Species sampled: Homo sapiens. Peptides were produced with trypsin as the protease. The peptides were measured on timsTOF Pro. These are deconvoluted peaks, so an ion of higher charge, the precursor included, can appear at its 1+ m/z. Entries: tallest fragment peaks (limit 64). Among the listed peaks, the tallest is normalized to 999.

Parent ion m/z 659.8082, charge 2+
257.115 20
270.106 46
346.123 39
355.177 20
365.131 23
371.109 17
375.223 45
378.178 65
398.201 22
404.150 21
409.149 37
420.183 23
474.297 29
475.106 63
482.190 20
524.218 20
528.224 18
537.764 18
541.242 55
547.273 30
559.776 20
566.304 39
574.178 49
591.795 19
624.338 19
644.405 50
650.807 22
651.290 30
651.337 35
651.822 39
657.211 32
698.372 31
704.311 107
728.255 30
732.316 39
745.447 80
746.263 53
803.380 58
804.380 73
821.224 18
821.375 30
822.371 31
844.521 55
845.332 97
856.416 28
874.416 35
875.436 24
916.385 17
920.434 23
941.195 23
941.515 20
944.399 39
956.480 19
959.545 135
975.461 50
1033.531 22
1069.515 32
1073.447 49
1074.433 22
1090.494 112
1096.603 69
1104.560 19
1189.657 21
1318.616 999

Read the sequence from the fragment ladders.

The precursor ion (m/z 659.8082, charge 2+) has a neutral mass of 1317.602 Da.

Here is the y series, read from the C-terminus and starting from water plus a proton (19.018):
y 375.223: +356.205 = a gap (residues unknown)
y 474.297: +99.074 = V
y 644.405: +170.108 = a gap (could be A + V, or G + L/I, in either order)
y 745.447: +101.042 = T
y 844.521: +99.074 = V
y 959.545: +115.024 = D
y 1096.603: +137.058 = H
Final y -> MH+: 222.01 = C(+119.00)

b-ion ladder, read starting at the N-terminus, from a single proton (1.007):
b 475.106: +474.099 = a gap (residues unknown)
b 574.178: +99.072 = V
b 746.263: +172.085 = a gap (could be A + T, in either order)
b 845.332: +99.069 = V
b 944.399: +99.067 = V
b 1073.447: +129.048 = E
MH+ minus water minus the last b ion: 227.15 = a gap (could be A + R, or K + V, in either order)

Given the precursor mass, the b ion at 746.263 and the y ion at 644.405 break bonds that are 71.05 apart: A

That gives C[+119.0041]HDVTAVVE[gap 227.15]; these steps do not settle the rest.

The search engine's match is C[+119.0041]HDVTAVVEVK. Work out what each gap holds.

Gap 227.15 -> VK (227.163)
Peptide mass: 1317.606 Da (calculated).

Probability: 90%
Marked peaks:
mz,ion
375.223,y3
474.297,y4
475.106,b3
528.224,b9-H2O++
574.178,b4
644.405,y6
650.807,prec-H2O++
651.290,prec-NH3++
657.211,b5-H2O
728.255,b6-H2O
745.447,y7
746.263,b6
844.521,y8
845.332,b7
944.399,b8
959.545,y9
1073.447,b9
1096.603,y10
1318.616,prec